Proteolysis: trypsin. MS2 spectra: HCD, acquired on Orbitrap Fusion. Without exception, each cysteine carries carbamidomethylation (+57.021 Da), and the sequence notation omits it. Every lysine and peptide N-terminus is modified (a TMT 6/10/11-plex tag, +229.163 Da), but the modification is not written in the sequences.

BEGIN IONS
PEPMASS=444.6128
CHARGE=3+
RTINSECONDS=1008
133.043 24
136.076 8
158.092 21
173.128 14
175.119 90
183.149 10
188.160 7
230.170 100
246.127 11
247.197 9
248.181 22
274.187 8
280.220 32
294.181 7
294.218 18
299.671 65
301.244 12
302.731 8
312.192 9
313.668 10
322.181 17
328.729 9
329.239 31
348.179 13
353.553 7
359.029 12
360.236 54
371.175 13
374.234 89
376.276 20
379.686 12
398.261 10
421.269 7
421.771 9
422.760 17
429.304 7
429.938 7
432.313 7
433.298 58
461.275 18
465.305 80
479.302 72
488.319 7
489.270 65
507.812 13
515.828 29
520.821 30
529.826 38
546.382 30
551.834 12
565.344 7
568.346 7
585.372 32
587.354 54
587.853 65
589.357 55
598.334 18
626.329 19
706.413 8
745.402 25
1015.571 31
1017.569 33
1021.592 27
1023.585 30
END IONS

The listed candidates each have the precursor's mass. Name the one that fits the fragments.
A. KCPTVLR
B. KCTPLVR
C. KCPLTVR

Candidate C.

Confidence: secure
Peak labels: 175.119 y1 | 274.187 y2 | 488.319 y4 | 585.372 y5 | 745.402 y6 | 294.218 b1++ | 374.234 b2++ | 422.760 b3++ | 479.302 b4++ | 529.826 b5++ | 158.092 y1-NH3 | 568.346 y5-NH3 | 520.821 b5-H2O++ | 294.181 int PLT-H2O | 312.192 int PLT | 371.175 int CPL | 133.043 imm(C(cam)) | 230.170 tag ion